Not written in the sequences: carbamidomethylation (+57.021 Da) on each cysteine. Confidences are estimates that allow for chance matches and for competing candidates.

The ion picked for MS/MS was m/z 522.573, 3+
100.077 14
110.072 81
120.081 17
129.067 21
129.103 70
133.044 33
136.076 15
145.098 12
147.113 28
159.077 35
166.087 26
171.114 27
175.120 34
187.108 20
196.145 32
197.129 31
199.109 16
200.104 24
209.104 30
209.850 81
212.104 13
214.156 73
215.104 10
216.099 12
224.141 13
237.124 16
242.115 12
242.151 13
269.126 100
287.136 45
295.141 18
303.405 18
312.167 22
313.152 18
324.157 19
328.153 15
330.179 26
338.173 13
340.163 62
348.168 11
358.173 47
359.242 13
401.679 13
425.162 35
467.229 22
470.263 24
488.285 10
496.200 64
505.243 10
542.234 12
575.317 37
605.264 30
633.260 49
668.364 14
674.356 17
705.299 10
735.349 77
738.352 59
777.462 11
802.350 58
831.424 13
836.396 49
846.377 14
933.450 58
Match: [+27.9949]-VCHAHPTCSEALR
Certainty: fairly confident, 90%
Modified residues: formylation on the N-terminus
Formula: C63H100N22O21S2
Explained intensity: 32%
Bond coverage: 9 of 12
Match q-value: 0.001
Protein: Dihydrolipoyl dehydrogenase (Dld, Q9VVL7)
Position in protein: 478-490
Taxon: Drosophila melanogaster
Annotation: {"175.120": "y(1) +R", "359.242": "y(3) +AL", "488.285": "y(4) +E", "575.317": "y(5) +S", "735.349": "y(6) +C", "836.396": "y(7) +T", "933.450": "y(8) +P", "467.229": "y(8)^2", "425.162": "b(3) +[+27.9949]-VCH", "496.200": "b(4) +A", "633.260": "b(5) +H", "100.077": "a(1)", "605.264": "a(5)", "110.072": "immonium H", "133.044": "immonium C(cam)"}

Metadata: The sample under study is from Drosophila melanogaster. Digestion enzyme: trypsin. The spectra were recorded with HCD fragmentation.